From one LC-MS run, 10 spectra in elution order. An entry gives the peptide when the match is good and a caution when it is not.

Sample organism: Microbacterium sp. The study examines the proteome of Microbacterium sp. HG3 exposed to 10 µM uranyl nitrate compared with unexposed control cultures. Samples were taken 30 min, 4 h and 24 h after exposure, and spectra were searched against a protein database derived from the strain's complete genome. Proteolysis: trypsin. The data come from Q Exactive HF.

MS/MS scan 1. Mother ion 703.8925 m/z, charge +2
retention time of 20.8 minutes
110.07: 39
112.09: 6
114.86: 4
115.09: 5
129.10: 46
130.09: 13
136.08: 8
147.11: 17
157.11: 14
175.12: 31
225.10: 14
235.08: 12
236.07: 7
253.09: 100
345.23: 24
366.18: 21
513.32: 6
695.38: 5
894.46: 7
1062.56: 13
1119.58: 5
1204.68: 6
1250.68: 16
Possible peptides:
#1 RKVEIGSYEGIR (prob. 65%)
#2 RKVEIGSYEGLR (prob. 25%)
These differ only by I and L, which have the same mass.
Annotation for the first candidate:
  175.12 y_1
  345.23 y_3
  1250.68 y_11
  157.11 y_1-H2O
  1062.56 b_9
  136.08 imm Y
  894.46 y_8
  112.09 imm R-NH3
  513.32 b_4
  1119.58 b_10
  695.38 precursor-NH3^2

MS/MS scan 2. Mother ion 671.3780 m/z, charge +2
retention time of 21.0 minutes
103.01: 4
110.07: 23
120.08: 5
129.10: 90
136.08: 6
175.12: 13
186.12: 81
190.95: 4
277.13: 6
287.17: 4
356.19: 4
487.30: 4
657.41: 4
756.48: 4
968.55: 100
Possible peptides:
#1 STGKPDVAVVVNR (prob. 90%)
Calculated mass: 1340.7412 Da | Order taken from the database: S1-K4, P5-D6, A8-V9, V10-N12
Annotation:
  968.55 y_9
  175.12 y_1
  657.41 y_6
  756.48 y_7
  487.30 y_4
  287.17 internal TGK
  356.19 b_4-H2O

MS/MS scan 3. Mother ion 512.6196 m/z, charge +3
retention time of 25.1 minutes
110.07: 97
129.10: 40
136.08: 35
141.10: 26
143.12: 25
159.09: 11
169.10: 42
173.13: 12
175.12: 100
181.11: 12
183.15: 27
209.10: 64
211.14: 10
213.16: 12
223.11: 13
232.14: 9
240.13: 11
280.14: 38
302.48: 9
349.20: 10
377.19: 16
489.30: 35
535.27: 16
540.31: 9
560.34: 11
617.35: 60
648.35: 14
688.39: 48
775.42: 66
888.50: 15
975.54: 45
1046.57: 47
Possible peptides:
#1 IPAAHASLSAGAWKR (prob. 98%)
Calculated mass: 1534.8368 Da | Order taken from the database: I1-P2, A3-H5, W13-K14
Annotation:
  175.12 y_1
  110.07 imm H
  775.42 y_7
  209.10 internal AH
  617.35 y_5
  688.39 y_6
  1046.57 y_10
  975.54 y_9
  169.10 internal PA
  280.14 internal AAH
  489.30 y_3
  183.15 a_2
  141.10 internal PA-CO
  377.19 internal PAAH
  535.27 internal PAAHAS
  888.50 y_8
  648.35 b_7
  181.11 internal AH-CO
  560.34 y_4
  159.09 imm W
  240.13 internal PAA
  211.14 b_2

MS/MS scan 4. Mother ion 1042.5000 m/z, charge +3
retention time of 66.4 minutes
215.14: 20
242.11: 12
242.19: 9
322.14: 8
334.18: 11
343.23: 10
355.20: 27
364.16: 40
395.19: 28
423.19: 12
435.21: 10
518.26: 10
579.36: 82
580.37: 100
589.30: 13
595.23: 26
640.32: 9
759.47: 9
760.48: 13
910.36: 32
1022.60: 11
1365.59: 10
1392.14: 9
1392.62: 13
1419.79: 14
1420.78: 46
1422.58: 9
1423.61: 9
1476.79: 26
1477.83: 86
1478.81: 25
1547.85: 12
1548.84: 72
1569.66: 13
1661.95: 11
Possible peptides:
#1 TLKPEKDGLFGEQIFGPSRDWEC(cam)AC(cam)GK (prob. 90%)
Calculated mass: 3124.4746 Da | Order taken from the database: T1-L2, P4-I14, P17-D20, W21-E22, C25-K27
Annotation:
  364.16 y_3
  910.36 y_7
  355.20 internal KPE
  595.23 y_5
  215.14 b_2
  1569.66 y_13
  242.11 internal GPS
  435.21 y_4
  343.23 b_3
  518.26 internal EQIF
  1365.59 y_11
  1422.58 y_12
  1392.14 y_24^2

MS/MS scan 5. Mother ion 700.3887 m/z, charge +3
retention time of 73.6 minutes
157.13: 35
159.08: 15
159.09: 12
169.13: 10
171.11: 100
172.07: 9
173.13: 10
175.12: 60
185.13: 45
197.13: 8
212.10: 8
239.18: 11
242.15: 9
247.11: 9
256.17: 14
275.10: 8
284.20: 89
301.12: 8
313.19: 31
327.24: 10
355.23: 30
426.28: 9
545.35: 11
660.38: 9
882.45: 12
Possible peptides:
#1 GILAAVDGTLLKGDDDRLTR (prob. 90%)
Calculated mass: 2098.1382 Da | Order taken from the database: G1-I2, A5-D15, R17-T19
Annotation:
  171.11 b_2
  284.20 b_3
  175.12 y_1
  185.13 internal LA
  157.13 internal LA-CO
  355.23 b_4
  159.08 internal GT
  256.17 internal LAA
  545.35 y_4
  327.24 a_4
  660.38 y_5
  242.15 internal AAV

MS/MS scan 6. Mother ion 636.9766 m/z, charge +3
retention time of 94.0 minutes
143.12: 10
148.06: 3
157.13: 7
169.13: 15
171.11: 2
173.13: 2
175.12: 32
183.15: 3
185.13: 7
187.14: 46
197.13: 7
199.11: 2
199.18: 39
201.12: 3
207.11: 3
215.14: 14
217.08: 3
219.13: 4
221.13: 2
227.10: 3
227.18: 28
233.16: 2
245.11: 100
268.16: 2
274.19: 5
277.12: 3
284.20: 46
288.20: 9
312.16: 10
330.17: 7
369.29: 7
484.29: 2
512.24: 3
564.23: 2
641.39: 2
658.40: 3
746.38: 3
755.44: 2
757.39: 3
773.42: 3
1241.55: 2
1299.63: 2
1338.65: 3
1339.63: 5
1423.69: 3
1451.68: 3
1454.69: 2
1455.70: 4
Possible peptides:
#1 TLDTFEALYRDEPLPE (prob. 90%)
Calculated mass: 1907.9153 Da | Order taken from the database: T1-L2, T4-E12, P13-L14
Annotation:
  245.11 y_2
  187.14 a_2
  215.14 b_2
  312.16 b_3-H2O
  197.13 b_2-H2O
  330.17 b_3
  157.13 internal AL-CO
  185.13 internal AL
  1455.70 b_12 iso1
  217.08 internal DT
  277.12 internal FE
  148.06 y_1
  227.10 y_2-H2O
  1454.69 b_12

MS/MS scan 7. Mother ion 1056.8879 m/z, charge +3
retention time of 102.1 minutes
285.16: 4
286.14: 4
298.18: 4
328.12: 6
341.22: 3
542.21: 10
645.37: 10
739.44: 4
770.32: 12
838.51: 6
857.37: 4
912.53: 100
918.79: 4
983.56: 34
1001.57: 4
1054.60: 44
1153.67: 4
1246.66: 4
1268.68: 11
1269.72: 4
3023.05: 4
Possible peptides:
#1 LVAPVTTGVYSASPDDVDIDVAAPGLNAALTR (prob. 90%)
Calculated mass: 3167.6350 Da | Order taken from the database: L1-G8, S11-S13, P14-I19, P24-L26, N27-R32
Annotation:
  912.53 y_9
  1054.60 y_11
  983.56 y_10
  1268.68 y_13
  645.37 y_6
  542.21 internal PDDVD
  328.12 internal PDD
  838.51 b_9
  1246.66 b_13
  1153.67 y_12
  285.16 internal GLN
  286.14 internal DVA
  298.18 internal PVT
  739.44 b_8
  1001.57 b_10

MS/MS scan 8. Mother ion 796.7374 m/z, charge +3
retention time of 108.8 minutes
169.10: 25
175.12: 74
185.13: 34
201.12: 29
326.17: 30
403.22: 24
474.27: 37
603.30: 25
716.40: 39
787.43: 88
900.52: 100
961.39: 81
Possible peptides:
#1 RESGAEDSELETALLAIEAVER (prob. 90%)
Calculated mass: 2387.1816 Da | Order taken from the database: R1-E9, L10-L14, V20-E21
Annotation:
  900.52 y_8
  787.43 y_7
  961.39 b_9
  175.12 y_1
  716.40 y_6
  474.27 y_4
  185.13 internal AL
  603.30 y_5
  403.22 y_3

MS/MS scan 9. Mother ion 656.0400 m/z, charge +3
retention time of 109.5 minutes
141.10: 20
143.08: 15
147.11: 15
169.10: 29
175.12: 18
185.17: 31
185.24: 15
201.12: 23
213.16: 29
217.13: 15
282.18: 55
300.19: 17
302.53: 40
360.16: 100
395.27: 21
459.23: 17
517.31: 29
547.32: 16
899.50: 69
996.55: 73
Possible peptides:
#1 LVSLVPFDVPPGLDTGAIR (prob. 90%)
Calculated mass: 1965.0935 Da | Order taken from the database: L1-V2, L4-V9, P11-D14, T15-I18
Annotation:
  360.16 internal PFD
  996.55 y_10
  899.50 y_9
  282.18 b_3-H2O
  185.17 a_2
  517.31 y_5
  213.16 b_2
  201.12 internal SL
  395.27 b_4-H2O
  175.12 y_1
  300.19 b_3
  459.23 internal VPFD

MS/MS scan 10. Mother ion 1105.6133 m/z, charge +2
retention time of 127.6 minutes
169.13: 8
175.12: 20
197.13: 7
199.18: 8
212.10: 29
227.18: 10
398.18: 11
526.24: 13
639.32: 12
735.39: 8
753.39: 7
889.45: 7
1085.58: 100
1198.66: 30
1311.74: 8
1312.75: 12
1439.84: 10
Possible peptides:
#1 LLFPNWQLLPVGGC(cam)DLVIR (prob. 90%)
Calculated mass: 2209.2082 Da | Order taken from the database: F3-Q7, P10-V11, G12-I18
Annotation:
  1085.58 y_10
  1198.66 y_11
  212.10 internal PN
  175.12 y_1
  526.24 internal PNWQ
  1312.75 y_12 iso1
  639.32 internal PNWQL
  398.18 internal PNW
  227.18 b_2
  199.18 a_2
  169.13 internal PV-CO
  1311.74 y_12
  889.45 y_8
  197.13 internal PV